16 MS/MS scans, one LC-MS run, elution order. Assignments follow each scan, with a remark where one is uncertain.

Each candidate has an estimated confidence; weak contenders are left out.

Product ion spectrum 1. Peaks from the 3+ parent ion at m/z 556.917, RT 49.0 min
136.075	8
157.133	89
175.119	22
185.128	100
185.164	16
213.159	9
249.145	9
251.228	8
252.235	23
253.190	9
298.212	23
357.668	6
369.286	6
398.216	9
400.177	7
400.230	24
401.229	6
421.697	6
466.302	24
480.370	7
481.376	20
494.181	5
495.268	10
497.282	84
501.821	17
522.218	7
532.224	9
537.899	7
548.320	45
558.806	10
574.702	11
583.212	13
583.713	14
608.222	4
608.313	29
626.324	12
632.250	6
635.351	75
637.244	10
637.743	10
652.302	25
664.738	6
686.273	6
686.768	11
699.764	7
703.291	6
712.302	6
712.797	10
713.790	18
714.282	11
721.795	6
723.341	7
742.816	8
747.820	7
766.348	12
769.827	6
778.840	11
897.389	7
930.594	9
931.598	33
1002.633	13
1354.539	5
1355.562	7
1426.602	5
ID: IALVYGQMNEPPGAR plus an iron(III) ion in place of three protons (+52.911 Da), site not determined - tentative, 40%
Peak assignments: 136.075 = immonium Y, 157.133 = a(2), 175.119 = y(1), 185.128 = b(2), 249.145 = y(5) 2+, 298.212 = b(3), 400.230 = y(4), 497.282 = y(5), 686.273 = y(12) 2+, 742.816 = y(13) 2+

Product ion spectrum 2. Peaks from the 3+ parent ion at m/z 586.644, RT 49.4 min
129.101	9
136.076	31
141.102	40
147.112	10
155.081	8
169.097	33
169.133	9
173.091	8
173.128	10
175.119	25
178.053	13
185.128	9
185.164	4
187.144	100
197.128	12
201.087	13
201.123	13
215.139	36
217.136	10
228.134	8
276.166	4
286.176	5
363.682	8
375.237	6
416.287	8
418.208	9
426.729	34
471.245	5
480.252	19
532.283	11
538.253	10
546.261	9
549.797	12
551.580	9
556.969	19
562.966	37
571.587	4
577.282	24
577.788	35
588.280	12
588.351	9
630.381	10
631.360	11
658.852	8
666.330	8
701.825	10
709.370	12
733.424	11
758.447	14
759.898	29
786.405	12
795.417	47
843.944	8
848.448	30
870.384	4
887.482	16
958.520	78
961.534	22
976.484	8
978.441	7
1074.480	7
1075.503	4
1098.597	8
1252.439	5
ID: APATTFAHLDGTTVLSR - confident, 99%
Modifications: none | Formula: C77H124N22O25 | Bonds covered: 11 of 16
Peak assignments: 141.102 = a(2), 169.097 = b(2), 175.119 = y(1), 375.237 = y(3), 549.797 = y(10) 2+, 562.966 = y(16) 3+, 658.852 = y(12) 2+, 709.370 = y(13) 2+, 733.424 = y(7), 759.898 = y(14) 2+, 786.405 = y(15)-H2O 2+, 795.417 = y(15) 2+, 843.944 = y(16) 2+, 848.448 = y(8), 961.534 = y(9), 1098.597 = y(10)

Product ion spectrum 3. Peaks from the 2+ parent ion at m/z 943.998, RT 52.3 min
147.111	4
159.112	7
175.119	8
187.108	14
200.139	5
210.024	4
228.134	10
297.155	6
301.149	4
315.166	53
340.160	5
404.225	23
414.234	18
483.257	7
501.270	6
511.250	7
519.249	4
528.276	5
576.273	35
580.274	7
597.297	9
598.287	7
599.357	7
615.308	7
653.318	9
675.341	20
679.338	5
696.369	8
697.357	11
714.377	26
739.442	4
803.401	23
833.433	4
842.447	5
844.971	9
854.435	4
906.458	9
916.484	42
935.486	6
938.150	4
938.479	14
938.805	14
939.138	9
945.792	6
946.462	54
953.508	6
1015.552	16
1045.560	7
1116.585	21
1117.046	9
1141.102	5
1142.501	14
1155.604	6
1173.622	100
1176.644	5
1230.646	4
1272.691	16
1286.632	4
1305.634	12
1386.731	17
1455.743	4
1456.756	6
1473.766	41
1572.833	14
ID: SVQVSNVGTVLQVGDGTAR - confident, 99%
Modifications: none | Formula: C78H135N25O29 | Bonds covered: 14 of 18
Peak assignments: 159.112 = a(2), 175.119 = y(1), 187.108 = b(2), 200.139 = int. VQ-CO, 228.134 = int. VQ, 297.155 = b(3)-H2O, 301.149 = int. VSN, 315.166 = b(3), 404.225 = y(4), 414.234 = b(4), 483.257 = b(5)-H2O, 501.270 = b(5), 519.249 = y(5), 576.273 = y(6), 597.297 = b(6)-H2O, 598.287 = b(6)-NH3, 615.308 = b(6), 675.341 = y(7), 696.369 = b(7)-H2O, 697.357 = b(7)-NH3, 714.377 = b(7), 803.401 = y(8), 854.435 = b(9)-H2O, 916.484 = y(9), 935.486 = p-NH3 2+, 953.508 = b(10)-H2O, 1015.552 = y(10), 1155.604 = y(12)-H2O, 1173.622 = y(12), 1272.691 = y(13), 1386.731 = y(14), 1455.743 = y(15)-H2O, 1473.766 = y(15), 1572.833 = y(16)

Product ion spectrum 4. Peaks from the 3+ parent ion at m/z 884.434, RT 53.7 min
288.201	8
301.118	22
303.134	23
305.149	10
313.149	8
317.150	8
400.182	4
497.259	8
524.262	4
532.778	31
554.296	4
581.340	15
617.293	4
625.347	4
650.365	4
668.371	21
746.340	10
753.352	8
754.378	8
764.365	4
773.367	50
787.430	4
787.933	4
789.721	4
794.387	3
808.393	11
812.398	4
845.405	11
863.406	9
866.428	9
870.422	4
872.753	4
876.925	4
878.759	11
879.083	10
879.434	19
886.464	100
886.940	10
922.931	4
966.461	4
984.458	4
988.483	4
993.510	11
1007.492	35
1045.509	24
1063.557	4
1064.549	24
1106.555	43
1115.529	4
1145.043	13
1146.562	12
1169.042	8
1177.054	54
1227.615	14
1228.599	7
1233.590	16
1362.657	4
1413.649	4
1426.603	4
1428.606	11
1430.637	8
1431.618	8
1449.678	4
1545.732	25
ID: (+43.01)-LESGAHGIAQVPSGASTGSFEAHELR - doubtful, 30%
Peak assignments: 288.201 = y(2), 313.149 = int. PSGA, 400.182 = int. PSGAS, 554.296 = y(4), 617.293 = y(11) 2+, 625.347 = y(5), 754.378 = y(6), 764.365 = y(15)-H2O 2+, 773.367 = y(15) 2+, 808.393 = b(8), 878.759 = p-NH3 3+, 879.434 = b(9), 886.940 = y(17) 2+, 988.483 = y(8), 1007.492 = b(10), 1045.509 = y(9), 1106.555 = b(11), 1146.562 = y(10), 1233.590 = y(11), 1545.732 = y(15)

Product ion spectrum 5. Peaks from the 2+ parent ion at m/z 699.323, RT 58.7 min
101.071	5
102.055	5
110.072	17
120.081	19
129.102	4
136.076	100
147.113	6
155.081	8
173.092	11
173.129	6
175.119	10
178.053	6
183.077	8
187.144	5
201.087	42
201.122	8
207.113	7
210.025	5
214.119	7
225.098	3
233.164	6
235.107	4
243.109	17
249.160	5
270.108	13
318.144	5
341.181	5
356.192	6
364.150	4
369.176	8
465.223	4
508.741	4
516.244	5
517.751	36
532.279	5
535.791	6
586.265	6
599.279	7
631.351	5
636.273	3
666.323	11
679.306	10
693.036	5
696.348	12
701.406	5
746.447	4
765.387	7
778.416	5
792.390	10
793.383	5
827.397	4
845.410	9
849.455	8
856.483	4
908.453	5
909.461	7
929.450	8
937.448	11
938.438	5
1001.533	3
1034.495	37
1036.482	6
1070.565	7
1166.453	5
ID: EAYPGDVFYIHS - confident, 99%
Modifications: none | Formula: C66H88N14O20 | Bonds covered: 7 of 11
Peak assignments: 102.055 = a(1), 110.072 = immonium H, 120.081 = immonium F, 136.076 = immonium Y, 155.081 = int. PG, 173.092 = a(2), 183.077 = b(2)-H2O, 201.087 = b(2), 207.113 = int. AY-CO, 225.098 = y(2)-H2O, 235.107 = int. AY, 243.109 = y(2), 270.108 = int. PGD, 318.144 = int. YPG, 356.192 = y(3), 364.150 = b(3), 369.176 = int. PGDV, 508.741 = y(9)-H2O 2+, 516.244 = int. PGDVF, 517.751 = y(9) 2+, 599.279 = y(10) 2+, 666.323 = y(5), 679.306 = int. PGDVFY, 765.387 = y(6), 937.448 = y(8), 1034.495 = y(9)

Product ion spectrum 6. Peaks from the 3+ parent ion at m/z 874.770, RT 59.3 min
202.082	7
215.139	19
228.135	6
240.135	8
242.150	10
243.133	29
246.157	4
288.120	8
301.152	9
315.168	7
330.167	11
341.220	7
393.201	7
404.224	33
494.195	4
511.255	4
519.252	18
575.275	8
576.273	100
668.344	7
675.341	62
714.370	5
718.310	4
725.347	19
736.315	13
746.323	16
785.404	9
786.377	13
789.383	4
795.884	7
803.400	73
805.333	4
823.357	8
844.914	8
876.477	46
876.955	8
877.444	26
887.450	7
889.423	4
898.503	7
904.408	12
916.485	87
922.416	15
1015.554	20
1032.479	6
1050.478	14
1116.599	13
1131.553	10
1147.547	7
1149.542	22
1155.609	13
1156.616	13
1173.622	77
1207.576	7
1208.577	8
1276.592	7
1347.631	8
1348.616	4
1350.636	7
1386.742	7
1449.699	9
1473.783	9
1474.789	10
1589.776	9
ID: IESYDQSVQVSNVGTVLQVGDGTAR - confident, 99%
Modifications: none | Formula: C110H180N32O42 | Bonds covered: 19 of 24
Peak assignments: 202.082 = int. SN, 215.139 = a(2), 228.135 = int. VQ, 242.150 = int. LQ, 243.133 = b(2), 246.157 = y(2), 301.152 = int. VSN, 315.168 = int. QSV, 330.167 = b(3), 341.220 = int. VLQ, 393.201 = y(8)-H2O 2+, 404.224 = y(4), 519.252 = y(5), 576.273 = y(6), 675.341 = y(7), 718.310 = b(6)-H2O, 736.315 = b(6), 786.377 = y(8)-NH3, 803.400 = y(8), 805.333 = b(7)-H2O, 823.357 = b(7), 904.408 = b(8)-H2O, 916.485 = y(9), 922.416 = b(8), 1015.554 = y(10), 1050.478 = b(9), 1116.599 = y(11), 1149.542 = b(10), 1155.609 = y(12)-H2O, 1156.616 = y(12)-H2O 13C, 1173.622 = y(12), 1350.636 = b(12), 1386.742 = y(14), 1449.699 = b(13), 1473.783 = y(15), 1474.789 = y(15) 13C

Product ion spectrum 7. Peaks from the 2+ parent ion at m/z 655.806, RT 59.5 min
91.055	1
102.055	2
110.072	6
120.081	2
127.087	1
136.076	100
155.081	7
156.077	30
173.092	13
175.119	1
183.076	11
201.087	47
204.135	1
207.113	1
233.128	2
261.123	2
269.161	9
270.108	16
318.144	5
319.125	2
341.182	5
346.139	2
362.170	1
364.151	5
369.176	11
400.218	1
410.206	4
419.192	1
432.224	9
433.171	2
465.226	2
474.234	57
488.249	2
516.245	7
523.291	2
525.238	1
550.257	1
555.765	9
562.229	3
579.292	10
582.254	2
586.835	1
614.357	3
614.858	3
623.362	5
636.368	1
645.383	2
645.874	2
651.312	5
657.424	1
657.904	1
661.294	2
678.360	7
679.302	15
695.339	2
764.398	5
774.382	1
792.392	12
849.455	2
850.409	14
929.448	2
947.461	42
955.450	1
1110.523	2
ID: EAYPGDVFYIH - confident, 99%
Modifications: none | Formula: C63H83N13O18 | Bonds covered: 8 of 10
Peak assignments: 102.055 = a(1), 110.072 = immonium H, 120.081 = immonium F, 127.087 = int. PG-CO, 136.076 = immonium Y, 155.081 = int. PG, 156.077 = y(1), 173.092 = a(2), 183.076 = b(2)-H2O, 201.087 = b(2), 233.128 = int. YP-CO, 261.123 = int. YP, 269.161 = y(2), 270.108 = int. PGD, 318.144 = int. YPG, 346.139 = b(3)-H2O, 362.170 = int. DVF, 364.151 = b(3), 369.176 = int. PGDV, 410.206 = int. VFY, 419.192 = int. GDVF, 432.224 = y(3), 433.171 = int. YPGD, 465.226 = y(8)-H2O 2+, 474.234 = y(8) 2+, 516.245 = int. PGDVF, 523.291 = int. VFYI, 555.765 = y(9) 2+, 579.292 = y(4), 678.360 = y(5), 850.409 = y(7), 929.448 = y(8)-H2O, 947.461 = y(8), 1110.523 = y(9)

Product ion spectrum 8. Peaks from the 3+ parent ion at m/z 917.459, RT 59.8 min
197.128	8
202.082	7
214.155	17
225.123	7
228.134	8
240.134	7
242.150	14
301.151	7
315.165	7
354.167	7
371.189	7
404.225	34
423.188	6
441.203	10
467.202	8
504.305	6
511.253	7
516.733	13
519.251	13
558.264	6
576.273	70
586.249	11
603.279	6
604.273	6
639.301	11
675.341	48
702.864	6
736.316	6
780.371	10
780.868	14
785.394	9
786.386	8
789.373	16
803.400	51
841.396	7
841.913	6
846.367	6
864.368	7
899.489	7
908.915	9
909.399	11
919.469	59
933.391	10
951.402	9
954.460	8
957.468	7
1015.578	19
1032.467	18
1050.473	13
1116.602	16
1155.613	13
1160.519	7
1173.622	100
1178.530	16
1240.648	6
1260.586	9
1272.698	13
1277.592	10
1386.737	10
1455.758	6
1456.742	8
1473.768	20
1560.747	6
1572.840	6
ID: QIESYDQSVQVSNVGTVLQVGDGTAR - confident, 99%
Modifications: none | Formula: C115H188N34O44 | Bonds covered: 17 of 25
Peak assignments: 202.082 = int. SN, 214.155 = a(2), 225.123 = b(2)-NH3, 228.134 = int. VQ, 242.150 = b(2), 301.151 = int. VSN, 315.165 = int. QSV, 354.167 = b(3)-NH3, 371.189 = b(3), 404.225 = y(4), 441.203 = b(4)-NH3, 519.251 = y(5), 558.264 = y(6)-H2O, 576.273 = y(6), 603.279 = b(5)-H2O, 675.341 = y(7), 736.316 = b(6), 785.394 = y(8)-H2O, 803.400 = y(8), 846.367 = b(7)-H2O, 864.368 = b(7), 933.391 = b(8)-H2O, 951.402 = b(8), 1032.467 = b(9)-H2O, 1050.473 = b(9), 1116.602 = y(11), 1155.613 = y(12)-H2O, 1160.519 = b(10)-H2O, 1173.622 = y(12), 1178.530 = b(10), 1260.586 = b(11)-NH3, 1272.698 = y(13), 1277.592 = b(11), 1386.737 = y(14), 1455.758 = y(15)-H2O, 1456.742 = y(15)-NH3, 1473.768 = y(15), 1572.840 = y(16)

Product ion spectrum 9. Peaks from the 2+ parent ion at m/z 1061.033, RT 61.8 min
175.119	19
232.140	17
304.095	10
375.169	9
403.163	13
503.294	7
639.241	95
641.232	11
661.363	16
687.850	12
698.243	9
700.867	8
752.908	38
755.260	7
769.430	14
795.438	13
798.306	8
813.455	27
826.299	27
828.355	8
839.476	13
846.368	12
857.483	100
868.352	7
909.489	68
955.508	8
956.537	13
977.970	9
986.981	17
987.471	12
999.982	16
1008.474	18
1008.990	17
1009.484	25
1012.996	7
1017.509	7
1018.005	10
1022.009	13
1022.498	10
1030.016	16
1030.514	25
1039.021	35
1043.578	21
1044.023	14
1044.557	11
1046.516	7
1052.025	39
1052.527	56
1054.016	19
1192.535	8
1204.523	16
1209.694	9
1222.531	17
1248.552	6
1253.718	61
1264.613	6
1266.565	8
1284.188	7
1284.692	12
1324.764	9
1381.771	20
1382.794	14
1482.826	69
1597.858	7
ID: GMDVVDTGAPISVPVGTGTLGR with a sodium ion in place of a proton (+21.982 Da); the site is not settled - fairly confident, 90%
Peak assignments: 175.119 = y(1), 232.140 = y(2), 304.095 = b(3), 375.169 = a(4), 403.163 = b(4), 503.294 = y(5), 639.241 = b(6), 661.363 = y(7), 839.476 = y(9)-H2O, 857.483 = y(9), 868.352 = b(9), 909.489 = y(19) 2+, 1043.578 = y(11), 1052.025 = p-H2O 2+, 1052.527 = p-NH3 2+, 1253.718 = y(13), 1324.764 = y(14), 1381.771 = y(15), 1482.826 = y(16)

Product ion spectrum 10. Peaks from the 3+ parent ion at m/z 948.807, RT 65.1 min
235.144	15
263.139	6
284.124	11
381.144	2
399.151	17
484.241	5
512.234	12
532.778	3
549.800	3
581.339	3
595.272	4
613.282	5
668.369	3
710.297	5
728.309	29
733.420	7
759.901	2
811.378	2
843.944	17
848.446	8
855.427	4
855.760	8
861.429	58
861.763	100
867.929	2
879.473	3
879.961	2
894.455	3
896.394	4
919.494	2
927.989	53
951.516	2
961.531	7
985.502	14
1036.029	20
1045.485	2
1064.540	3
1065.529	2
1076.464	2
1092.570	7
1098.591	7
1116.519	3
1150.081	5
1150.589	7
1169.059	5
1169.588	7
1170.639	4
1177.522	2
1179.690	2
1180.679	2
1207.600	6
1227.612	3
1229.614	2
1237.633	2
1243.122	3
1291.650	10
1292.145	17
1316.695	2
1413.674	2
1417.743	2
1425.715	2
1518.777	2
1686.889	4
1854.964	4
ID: YVPADDLTDPAPATTFAHLDGTTVLSR - confident, 99%
Modifications: none | Formula: C126H194N32O43 | Bonds covered: 18 of 26
Peak assignments: 235.144 = a(2), 263.139 = b(2), 284.124 = int. PAD, 399.151 = int. PADD, 512.234 = int. PADDL, 549.800 = y(10) 2+, 613.282 = int. PADDLT, 733.420 = y(7), 759.901 = y(14) 2+, 843.944 = y(16) 2+, 848.446 = y(8), 861.429 = y(25) 3+, 861.763 = y(25) 3+ 13C, 894.455 = y(26) 3+, 927.989 = y(18) 2+, 961.531 = y(9), 985.502 = y(19) 2+, 1036.029 = y(20) 2+, 1092.570 = y(21) 2+, 1098.591 = y(10), 1150.081 = y(22) 2+, 1150.589 = y(22) 2+ 13C, 1207.600 = y(23) 2+, 1243.122 = y(24) 2+, 1291.650 = y(25) 2+, 1292.145 = b(25) 2+, 1316.695 = y(12), 1417.743 = y(13), 1518.777 = y(14), 1686.889 = y(16), 1854.964 = y(18)

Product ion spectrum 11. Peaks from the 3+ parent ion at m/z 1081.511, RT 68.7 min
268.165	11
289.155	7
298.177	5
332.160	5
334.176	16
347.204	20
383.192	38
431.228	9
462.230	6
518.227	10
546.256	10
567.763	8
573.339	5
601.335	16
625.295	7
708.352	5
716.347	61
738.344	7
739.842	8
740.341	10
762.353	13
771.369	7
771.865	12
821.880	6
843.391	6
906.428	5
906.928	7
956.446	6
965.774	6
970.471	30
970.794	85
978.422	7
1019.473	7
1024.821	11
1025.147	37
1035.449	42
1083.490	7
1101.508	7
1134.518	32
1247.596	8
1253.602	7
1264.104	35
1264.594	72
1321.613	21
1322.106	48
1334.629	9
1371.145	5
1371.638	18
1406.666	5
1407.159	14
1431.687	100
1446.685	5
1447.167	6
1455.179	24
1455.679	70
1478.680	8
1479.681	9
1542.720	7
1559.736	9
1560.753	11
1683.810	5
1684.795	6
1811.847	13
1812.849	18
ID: GIYPAVDPLDSTSTMLQPSIVGSEHYDTAR with a sodium ion in place of a proton (+21.982 Da) (unlocalised) - fairly confident, 90%
Peak assignments: 268.165 = int. PAV, 298.177 = int. PSI, 332.160 = int. YPA, 334.176 = b(3), 347.204 = y(3), 383.192 = int. PAVD, 431.228 = b(4), 462.230 = y(4), 518.227 = y(9) 2+, 567.763 = y(10) 2+, 573.339 = a(6), 601.335 = b(6), 625.295 = y(5), 716.347 = y(13) 2+, 762.353 = y(6), 771.369 = y(14)-H2O 2+, 771.865 = y(14)-NH3 2+, 978.422 = y(8), 1035.449 = y(9), 1134.518 = y(10), 1247.596 = y(11), 1264.104 = y(23) 2+, 1321.613 = y(24) 2+, 1322.106 = y(24) 2+ 13C, 1334.629 = y(12), 1371.145 = y(25) 2+, 1406.666 = y(26) 2+, 1407.159 = y(26) 2+ 13C, 1431.687 = y(13), 1446.685 = y(27)-NH3 2+, 1455.179 = y(27) 2+, 1455.679 = y(27) 2+ 13C, 1542.720 = y(14)-NH3, 1559.736 = y(14), 1811.847 = b(17), 1812.849 = b(17) 13C

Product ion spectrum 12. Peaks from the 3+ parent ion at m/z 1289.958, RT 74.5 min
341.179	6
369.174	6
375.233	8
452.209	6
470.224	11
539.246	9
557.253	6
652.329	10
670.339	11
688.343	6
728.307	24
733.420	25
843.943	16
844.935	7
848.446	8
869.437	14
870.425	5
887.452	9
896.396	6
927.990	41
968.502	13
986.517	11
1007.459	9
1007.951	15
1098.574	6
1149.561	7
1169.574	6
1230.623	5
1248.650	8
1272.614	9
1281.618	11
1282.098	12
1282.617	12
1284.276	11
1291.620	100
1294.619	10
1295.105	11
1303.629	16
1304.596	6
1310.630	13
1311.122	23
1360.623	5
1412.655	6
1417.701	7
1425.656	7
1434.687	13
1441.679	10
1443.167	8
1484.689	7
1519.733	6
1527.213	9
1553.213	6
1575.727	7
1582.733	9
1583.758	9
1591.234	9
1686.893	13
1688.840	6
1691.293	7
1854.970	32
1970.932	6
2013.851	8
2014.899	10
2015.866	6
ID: EGSITSIQAVYVPADDLTDPAPATTFAHLDGTTVLSR, carrying a calcium ion in place of two protons (+37.947 Da) at an undetermined site - tentative, 40%
Peak assignments: 341.179 = int. APAT, 369.174 = b(4)-H2O, 375.233 = y(3), 470.224 = b(5)-H2O, 557.253 = b(6)-H2O, 670.339 = b(7)-H2O, 688.343 = b(7), 733.420 = y(7), 843.943 = y(16) 2+, 848.446 = y(8), 869.437 = b(9)-H2O, 870.425 = b(9)-NH3, 887.452 = b(9), 927.990 = y(18) 2+, 968.502 = b(10)-H2O, 986.517 = b(10), 1098.574 = y(10), 1149.561 = b(11), 1230.623 = b(12)-H2O, 1248.650 = b(12), 1284.276 = p-NH3 3+, 1310.630 = y(25) 2+, 1311.122 = y(25) 2+ 13C, 1441.679 = y(27) 2+, 1686.893 = y(16), 1854.970 = y(18)

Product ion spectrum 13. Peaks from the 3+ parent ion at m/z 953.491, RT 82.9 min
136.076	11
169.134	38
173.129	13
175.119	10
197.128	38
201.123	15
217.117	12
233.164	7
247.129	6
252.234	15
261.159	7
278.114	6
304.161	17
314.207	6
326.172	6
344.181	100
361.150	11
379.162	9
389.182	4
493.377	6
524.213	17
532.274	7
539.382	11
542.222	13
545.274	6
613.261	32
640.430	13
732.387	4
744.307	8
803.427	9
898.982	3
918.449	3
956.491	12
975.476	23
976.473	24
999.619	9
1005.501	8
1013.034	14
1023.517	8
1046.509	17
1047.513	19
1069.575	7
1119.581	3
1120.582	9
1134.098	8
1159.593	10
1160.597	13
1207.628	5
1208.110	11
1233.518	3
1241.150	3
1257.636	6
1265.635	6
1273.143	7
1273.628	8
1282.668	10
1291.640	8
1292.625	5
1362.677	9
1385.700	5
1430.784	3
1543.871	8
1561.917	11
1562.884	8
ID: TVIMM(+15.99)ELIN(+0.98)NIAIQHGGVSVFGGVGER - leaning, 70%; or TVIMM(+15.99)ELINN(+0.98)IAIQHGGVSVFGGVGER - doubtful, 15%; or TVIM(+15.99)MELIN(+0.98)NIAIQHGGVSVFGGVGER - doubtful, 10%
The site of the modification is ambiguous.
Peak assignments under the best match: 173.129 = a(2), 175.119 = y(1), 201.123 = b(2), 304.161 = y(2), 314.207 = b(3), 532.274 = y(11) 2+, 898.982 = y(18) 2+, 918.449 = b(17)-NH3 2+, 956.491 = y(19) 2+, 1013.034 = y(20) 2+, 1046.509 = y(11)-NH3, 1047.513 = y(11)-NH3 13C, 1069.575 = y(21) 2+, 1120.582 = y(12), 1134.098 = y(22) 2+, 1207.628 = y(23) 2+, 1241.150 = b(24)-NH3 2+, 1257.636 = y(13), 1273.143 = y(24) 2+, 1385.700 = y(14)

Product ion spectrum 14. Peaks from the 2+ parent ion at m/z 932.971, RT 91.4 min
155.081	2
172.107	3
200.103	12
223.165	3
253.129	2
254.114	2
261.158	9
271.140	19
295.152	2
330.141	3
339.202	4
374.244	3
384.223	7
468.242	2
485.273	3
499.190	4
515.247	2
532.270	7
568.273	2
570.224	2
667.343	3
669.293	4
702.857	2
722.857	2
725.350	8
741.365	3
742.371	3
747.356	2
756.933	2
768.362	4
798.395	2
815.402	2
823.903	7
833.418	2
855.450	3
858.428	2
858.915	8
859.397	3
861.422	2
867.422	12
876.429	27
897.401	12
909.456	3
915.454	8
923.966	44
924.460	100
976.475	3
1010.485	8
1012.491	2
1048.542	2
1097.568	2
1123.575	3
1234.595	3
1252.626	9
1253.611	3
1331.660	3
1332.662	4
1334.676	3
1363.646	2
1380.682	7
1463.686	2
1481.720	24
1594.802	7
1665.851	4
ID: none found

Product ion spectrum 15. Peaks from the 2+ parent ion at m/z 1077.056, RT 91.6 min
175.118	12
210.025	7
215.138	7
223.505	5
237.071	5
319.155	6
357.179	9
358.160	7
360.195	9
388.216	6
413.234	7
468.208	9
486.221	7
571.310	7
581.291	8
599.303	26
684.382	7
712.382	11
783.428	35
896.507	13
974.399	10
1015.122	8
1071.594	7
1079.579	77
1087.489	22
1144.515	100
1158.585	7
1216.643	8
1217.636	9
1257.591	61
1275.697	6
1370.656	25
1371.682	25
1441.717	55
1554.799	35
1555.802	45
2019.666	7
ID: ELQDIIAILGLDELSEED(-18.01)R - doubtful, 30%; or ELQDIIAILGLD(-18.01)ELSEEDR - doubtful, 25%; or ELQDIIAILGLDELS(-18.01)EEDR - doubtful, 10%; or ELQDIIAILGLDELSE(-18.01)EDR - doubtful, 5%
The site of the modification is ambiguous.
Peak assignments under the best match: 175.118 = y(1), 215.138 = a(2), 357.179 = int. LQD, 358.160 = int. LDE, 468.208 = b(4)-H2O, 486.221 = b(4), 571.310 = a(5), 581.291 = b(5)-H2O, 599.303 = b(5), 712.382 = b(6), 783.428 = b(7), 896.507 = b(8), 974.399 = y(8), 1087.489 = y(9), 1144.515 = y(10), 1257.591 = y(11), 1370.656 = y(12), 1441.717 = y(13), 1554.799 = y(14), 1555.802 = y(14) 13C

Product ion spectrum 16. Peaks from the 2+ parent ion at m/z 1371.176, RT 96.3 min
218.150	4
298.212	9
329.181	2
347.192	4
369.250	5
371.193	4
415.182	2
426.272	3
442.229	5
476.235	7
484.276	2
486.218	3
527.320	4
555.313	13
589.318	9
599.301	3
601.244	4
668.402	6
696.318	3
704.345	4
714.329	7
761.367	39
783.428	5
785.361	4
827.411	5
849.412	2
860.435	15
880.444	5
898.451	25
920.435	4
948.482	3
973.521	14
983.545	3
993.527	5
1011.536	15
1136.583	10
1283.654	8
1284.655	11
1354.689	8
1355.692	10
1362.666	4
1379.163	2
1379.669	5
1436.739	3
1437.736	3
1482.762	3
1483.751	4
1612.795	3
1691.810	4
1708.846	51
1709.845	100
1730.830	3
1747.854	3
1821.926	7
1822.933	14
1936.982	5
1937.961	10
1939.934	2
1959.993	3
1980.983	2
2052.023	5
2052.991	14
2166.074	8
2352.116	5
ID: AILAGELDDLPEQAFYLVGDIEEAK and a sodium ion in place of a proton (+21.982 Da), position not fixed by the fragments - fairly confident, 90%
Peak assignments: 218.150 = y(2), 298.212 = b(3), 329.181 = y(3)-H2O, 347.192 = y(3), 369.250 = b(4), 371.193 = int. LAGE, 415.182 = int. GDIE, 426.272 = b(5), 476.235 = y(4), 527.320 = a(6), 555.313 = b(6), 589.318 = y(5), 668.402 = b(7), 704.345 = y(6), 761.367 = y(7), 860.435 = y(8), 920.435 = b(9), 973.521 = y(9), 1136.583 = y(10), 1283.654 = y(11), 1284.655 = y(11) 13C, 1354.689 = y(12), 1355.692 = y(12) 13C, 1362.666 = p-NH3 2+, 1691.810 = y(15)-NH3, 1708.846 = y(15), 1709.845 = y(15) 13C, 1821.926 = y(16), 1822.933 = y(16) 13C, 1980.983 = b(18)

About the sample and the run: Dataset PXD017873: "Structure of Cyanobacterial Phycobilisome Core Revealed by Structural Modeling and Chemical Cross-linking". Sample organism: Synechocystis sp. PCC 6803 substr. GT-S. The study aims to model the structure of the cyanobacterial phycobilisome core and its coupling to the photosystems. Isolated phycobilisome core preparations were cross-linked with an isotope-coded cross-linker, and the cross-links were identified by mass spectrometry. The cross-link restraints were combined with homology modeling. Sample conditions: treatment: BS3 chemical cross-linking. The digest was prepared with trypsin. Which instrument? Q Exactive HF.